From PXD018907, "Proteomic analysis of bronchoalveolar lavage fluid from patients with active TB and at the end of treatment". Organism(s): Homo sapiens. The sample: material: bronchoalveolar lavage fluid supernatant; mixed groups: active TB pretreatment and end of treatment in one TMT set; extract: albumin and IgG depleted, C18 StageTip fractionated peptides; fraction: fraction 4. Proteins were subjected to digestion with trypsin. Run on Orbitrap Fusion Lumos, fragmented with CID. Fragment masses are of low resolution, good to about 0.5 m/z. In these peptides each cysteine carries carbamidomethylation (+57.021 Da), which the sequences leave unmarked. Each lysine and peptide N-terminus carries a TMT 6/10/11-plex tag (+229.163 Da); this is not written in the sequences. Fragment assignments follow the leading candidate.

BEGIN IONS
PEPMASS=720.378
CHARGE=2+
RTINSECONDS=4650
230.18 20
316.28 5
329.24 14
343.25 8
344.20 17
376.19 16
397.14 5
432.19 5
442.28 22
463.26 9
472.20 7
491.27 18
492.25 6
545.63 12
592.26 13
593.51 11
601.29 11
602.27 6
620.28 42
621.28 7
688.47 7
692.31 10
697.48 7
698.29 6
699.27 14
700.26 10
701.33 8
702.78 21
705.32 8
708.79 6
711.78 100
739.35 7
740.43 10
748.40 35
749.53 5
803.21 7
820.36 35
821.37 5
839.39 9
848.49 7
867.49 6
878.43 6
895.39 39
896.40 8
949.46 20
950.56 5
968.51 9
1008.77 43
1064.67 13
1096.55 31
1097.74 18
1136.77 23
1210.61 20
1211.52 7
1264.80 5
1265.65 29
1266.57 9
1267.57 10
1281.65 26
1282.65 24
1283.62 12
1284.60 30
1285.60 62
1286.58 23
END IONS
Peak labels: y_3 +QER (432.19); y_5 +FL (692.31); y_6 +Q (820.36); y_7 +E (949.46); y_8 +F (1096.55); b_1 +N (344.20); b_2 +F (491.27); b_3 +E (620.28); b_4 +Q (748.40); b_5 +F (895.39); b_8 +LQE (1265.65); b_5-NH3 (878.43); a_1 (316.28); a_2 (463.26); a_3 (592.26); a_5 (867.49); precursor-H2O^2+ (711.78); b_2 isotope (492.25); b_3 isotope (621.28); b_4 isotope (749.53); y_6 isotope (821.37); b_5 isotope (896.40); y_7 isotope (950.56); y_8 isotope (1097.74); b_8 isotope (1266.57)
Top candidate: NFEQFLQER, 0.99
PTMs: only the fixed ones
Formula: C62[13C]4H99N16[15N]O19
Calculated monoisotopic mass: 1438.7408 Da
Share of listed intensity explained: 46%
Backbone bonds with an ion: 7 of 8
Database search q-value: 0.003
Organism: Homo sapiens
Measured neutral mass: 1438.741 Da